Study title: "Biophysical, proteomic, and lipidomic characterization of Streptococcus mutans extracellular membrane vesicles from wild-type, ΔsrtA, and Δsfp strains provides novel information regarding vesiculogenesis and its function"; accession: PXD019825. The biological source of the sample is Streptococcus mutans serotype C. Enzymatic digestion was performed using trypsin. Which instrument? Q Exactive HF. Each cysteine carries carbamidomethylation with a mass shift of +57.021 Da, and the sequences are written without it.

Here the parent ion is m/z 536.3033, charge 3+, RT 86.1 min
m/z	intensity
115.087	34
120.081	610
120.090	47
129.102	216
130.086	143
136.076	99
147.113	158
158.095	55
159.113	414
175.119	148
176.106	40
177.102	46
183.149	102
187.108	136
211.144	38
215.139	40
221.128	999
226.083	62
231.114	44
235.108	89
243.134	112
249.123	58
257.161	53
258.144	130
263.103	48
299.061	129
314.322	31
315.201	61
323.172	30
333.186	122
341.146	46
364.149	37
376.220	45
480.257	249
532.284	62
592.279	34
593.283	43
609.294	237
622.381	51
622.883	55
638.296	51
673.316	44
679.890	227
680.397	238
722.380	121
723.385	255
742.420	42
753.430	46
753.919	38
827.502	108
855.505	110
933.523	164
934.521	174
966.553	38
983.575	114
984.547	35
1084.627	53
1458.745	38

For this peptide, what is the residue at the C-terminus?
Lysine (K).

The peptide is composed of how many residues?
A total of 13 residues.

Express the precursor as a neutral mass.
Computed: 1605.888 Da. Method: (m/z − 1.00728) × 3.

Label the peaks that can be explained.
147.113	y1
376.220	y3
827.502	y7
622.381	y10^2
679.890	y11^2
753.430	y12^2
249.123	b2
364.149	b3
129.102	y1-H2O
130.086	y1-NH3
257.161	y2-H2O
258.144	y2-NH3
231.114	b2-H2O
722.380	b12-NH3^2
221.128	a2
120.081	F immonium
622.883	y10^2 13C
680.397	y11^2 13C

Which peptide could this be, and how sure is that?
TFDFIRPLLQTQK
Match probability: 0.99
Close rivals: nothing close

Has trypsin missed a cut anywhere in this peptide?
None were missed.

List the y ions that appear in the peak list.
y1, y3, y7, y10, y11 and y12.

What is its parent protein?
Adenosine deaminase (add, Q8DTN8), residues 74 to 86.

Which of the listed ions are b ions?
b2 and b3.